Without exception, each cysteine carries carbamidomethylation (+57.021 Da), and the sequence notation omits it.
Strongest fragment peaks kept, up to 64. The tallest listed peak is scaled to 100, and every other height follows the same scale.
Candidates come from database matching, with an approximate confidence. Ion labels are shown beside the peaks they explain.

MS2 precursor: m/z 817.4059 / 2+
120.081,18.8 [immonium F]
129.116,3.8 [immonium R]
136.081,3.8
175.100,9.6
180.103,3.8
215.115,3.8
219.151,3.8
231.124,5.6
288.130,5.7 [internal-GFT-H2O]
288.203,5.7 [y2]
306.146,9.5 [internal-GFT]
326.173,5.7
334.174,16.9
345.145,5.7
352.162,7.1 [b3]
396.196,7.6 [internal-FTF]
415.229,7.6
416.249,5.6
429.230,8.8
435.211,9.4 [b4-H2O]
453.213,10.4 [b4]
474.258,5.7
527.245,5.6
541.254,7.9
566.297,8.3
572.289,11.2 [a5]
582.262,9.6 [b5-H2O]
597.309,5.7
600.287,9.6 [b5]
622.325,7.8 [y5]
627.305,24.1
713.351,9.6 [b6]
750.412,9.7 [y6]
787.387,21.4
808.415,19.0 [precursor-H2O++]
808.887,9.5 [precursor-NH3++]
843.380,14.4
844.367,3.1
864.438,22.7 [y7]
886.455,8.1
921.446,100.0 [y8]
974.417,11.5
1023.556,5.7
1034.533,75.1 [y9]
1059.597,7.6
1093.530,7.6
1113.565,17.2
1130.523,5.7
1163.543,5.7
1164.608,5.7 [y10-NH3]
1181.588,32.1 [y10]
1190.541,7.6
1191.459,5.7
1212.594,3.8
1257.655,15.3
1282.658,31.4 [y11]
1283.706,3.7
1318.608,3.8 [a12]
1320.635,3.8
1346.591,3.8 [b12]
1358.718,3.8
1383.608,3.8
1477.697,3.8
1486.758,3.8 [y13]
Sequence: FGFTFLGNQNGYIR
Chance of being right: 99%
Mods: none | Matched intensity: 60% | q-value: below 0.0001 | Residues whose order the peaks leave open: G2-F3, N10-Y12, I13-R14
Another precursor seems to contribute: FVSPDQLPVEFGGTMTDPDGNPK/3 at m/z 816.71, with 334.174 -> b3, 415.229 -> y4, 627.305 -> y6, 787.387 -> b7, 843.380 -> y8, 974.417 -> y9

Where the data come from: Peptides were produced with trypsin as the protease.